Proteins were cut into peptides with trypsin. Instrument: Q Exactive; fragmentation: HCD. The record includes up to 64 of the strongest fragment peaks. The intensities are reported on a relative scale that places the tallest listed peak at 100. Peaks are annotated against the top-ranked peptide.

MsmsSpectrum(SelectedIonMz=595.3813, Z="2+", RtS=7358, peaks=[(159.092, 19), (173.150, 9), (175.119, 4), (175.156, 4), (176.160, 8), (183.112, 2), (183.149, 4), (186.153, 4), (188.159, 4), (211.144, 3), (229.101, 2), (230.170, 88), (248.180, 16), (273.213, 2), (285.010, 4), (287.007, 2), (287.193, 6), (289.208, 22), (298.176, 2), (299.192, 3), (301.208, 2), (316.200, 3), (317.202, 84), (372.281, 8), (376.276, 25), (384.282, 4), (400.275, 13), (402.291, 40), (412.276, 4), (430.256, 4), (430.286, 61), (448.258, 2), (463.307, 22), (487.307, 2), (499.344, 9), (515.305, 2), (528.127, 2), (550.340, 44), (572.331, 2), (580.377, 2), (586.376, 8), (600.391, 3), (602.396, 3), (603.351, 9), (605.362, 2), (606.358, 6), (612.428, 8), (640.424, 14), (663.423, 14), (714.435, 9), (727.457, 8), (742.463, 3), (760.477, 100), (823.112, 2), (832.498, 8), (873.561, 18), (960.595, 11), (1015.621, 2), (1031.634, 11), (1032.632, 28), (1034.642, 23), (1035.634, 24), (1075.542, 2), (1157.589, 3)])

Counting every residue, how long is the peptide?
7 residues.

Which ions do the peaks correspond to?
y1 = 376.276 | y2 = 463.307 | y3 = 550.340 | y4 = 663.423 | y5 = 760.477 | y6 = 873.561 | b1 = 317.202 | b2 = 430.286 | b4 = 640.424 | b5 = 727.457 | y5-H2O = 742.463 | b2-H2O = 412.276 | a1 = 289.208 | a2 = 402.291 | a3 = 499.344 | a4 = 612.428 | precursor-H2O^2 = 586.376 | LP-CO internal = 183.149 | LP internal = 211.144 | PLS internal = 298.176 | intact tag = 230.170

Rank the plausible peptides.
[+229.1629]-SLPLSSK[+229.1629]
Match confidence: very strong

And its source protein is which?
Integrin beta-5 (ITGB5, P18084), residues 91 to 97.

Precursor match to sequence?
Theoretical m/z 595.3815; mass error -0.3 ppm.